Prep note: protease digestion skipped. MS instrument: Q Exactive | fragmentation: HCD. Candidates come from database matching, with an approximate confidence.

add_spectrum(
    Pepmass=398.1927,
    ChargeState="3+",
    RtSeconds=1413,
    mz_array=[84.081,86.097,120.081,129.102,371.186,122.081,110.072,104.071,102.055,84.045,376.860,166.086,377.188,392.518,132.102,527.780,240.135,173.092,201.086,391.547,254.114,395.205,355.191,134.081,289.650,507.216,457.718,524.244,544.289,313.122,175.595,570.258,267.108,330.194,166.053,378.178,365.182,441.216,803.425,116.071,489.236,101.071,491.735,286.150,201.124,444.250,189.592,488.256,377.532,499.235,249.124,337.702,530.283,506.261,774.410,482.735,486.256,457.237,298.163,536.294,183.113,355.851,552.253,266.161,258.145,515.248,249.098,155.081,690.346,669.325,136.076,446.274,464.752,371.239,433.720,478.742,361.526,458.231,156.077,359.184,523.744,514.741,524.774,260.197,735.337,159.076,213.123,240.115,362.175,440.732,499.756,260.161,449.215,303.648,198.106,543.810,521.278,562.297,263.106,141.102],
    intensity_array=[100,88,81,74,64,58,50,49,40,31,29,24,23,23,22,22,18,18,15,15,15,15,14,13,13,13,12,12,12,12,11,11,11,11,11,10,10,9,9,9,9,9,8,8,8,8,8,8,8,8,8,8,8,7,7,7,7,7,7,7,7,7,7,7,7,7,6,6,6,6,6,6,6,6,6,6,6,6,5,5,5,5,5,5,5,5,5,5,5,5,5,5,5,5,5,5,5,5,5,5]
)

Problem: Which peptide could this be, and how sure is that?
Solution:
* KEHEVEKM(ox)F (near certain)

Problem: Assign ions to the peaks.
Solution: 84.045: E-H2O immonium | 84.081: K-NH3 immonium | 102.055: E immonium | 110.072: H immonium | 120.081: F immonium | 166.086: y1+ | 189.592: b3-NH3++ | 198.106: b3++ | 240.135: b2-H2O+ | 249.124: y2-CH4SO+ | 254.114: b4-NH3++ | 258.145: b2+ | 303.648: b5-NH3++ | 313.122: y2+ | 376.860: parent-CH4SO+++ | 377.188: b3-H2O+ | 378.178: b3-NH3+ | 392.518: parent-NH3+++ | 395.205: b3+ | 440.732: b7++ | 441.216: y3+ | 486.256: internal EVEK | 506.261: y4-CH4SO+ | 507.216: b4-NH3+ | 524.244: b4+ | 552.253: y4-H2O+ | 570.258: y4+ | 669.325: y5+ | 735.337: b6-NH3+

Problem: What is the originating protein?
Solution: Vacuolar protein sorting-associated protein 33A (VPS33A, Q96AX1), residues 56 to 64.

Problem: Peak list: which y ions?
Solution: y1, y2, y3, y4 and y5.

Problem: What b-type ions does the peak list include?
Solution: b2, b3, b4 and b7.

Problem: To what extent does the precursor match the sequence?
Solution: The computed m/z is 398.1937; the error is therefore -2.6 ppm.